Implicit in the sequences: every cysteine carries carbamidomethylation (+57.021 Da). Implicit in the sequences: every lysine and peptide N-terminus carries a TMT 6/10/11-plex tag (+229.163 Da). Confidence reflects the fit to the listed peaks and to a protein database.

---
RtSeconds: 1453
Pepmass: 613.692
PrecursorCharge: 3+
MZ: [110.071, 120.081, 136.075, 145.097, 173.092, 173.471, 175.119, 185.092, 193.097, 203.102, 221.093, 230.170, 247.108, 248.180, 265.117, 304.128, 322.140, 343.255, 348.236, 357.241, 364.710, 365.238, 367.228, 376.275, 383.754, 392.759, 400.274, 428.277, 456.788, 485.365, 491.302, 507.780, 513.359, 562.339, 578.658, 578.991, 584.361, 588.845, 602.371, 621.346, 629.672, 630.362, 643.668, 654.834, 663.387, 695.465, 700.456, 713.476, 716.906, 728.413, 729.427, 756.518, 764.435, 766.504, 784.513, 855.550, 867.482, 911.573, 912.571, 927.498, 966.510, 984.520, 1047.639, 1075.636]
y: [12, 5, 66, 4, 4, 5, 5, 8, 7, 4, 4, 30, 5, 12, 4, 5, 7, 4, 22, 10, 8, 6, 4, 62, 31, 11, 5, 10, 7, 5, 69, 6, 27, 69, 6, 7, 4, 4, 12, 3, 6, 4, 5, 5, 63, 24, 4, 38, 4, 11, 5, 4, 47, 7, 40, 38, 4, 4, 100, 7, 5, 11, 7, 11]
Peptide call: IGIVTAAGYTTADK (near certain)
Chemical formula: C77[13C]8H141N17[15N]2O25; Theoretical neutral mass: 1838.0555 Da; Bonds covered: 12 of 13; Source protein: IMP-specific 5'-nucleotidase 1 (CTHT_0011740, G0S0Z1); Position in protein: 187-200; Taxon: Chaetomium thermophilum; Observed mass: 1838.054 Da
Fragment matches: y(1) +K at 376.275 | y(2) +D at 491.302 | y(3) +A at 562.339 | y(4) +T at 663.387 | y(5) +T at 764.435 | y(6) +Y at 927.498 | y(7) +G at 984.520 | b(1) +I at 343.255 | b(2) +G at 400.274 | b(3) +I at 513.359 | b(5) +VT at 713.476 | b(6) +A at 784.513 | b(7) +A at 855.550 | b(8) +G at 912.571 | b(9) +Y at 1075.636 | y(7)-H2O at 966.510 | b(5)-H2O at 695.465 | b(6)-H2O at 766.504 | a(3) at 485.365 | a(6) at 756.518 | a(9) at 1047.639 | int(TA-CO) at 145.097 | int(TA) at 173.092 | int(TT-H2O) at 185.092 | int(GY-CO) at 193.097 | int(TT) at 203.102 | int(GY) at 221.093 | int(YT-H2O) at 247.108 | int(YT) at 265.117 | int(GYT-H2O) at 304.128 | int(GYT) at 322.140 | imm(Y) at 136.075 | intact tag at 230.170

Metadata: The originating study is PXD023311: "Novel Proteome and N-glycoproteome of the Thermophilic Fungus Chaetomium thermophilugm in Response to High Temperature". Origin (species): Thermochaetoides thermophila. Enzyme: trypsin. Fragment spectra were generated by HCD and measured on Q Exactive Plus.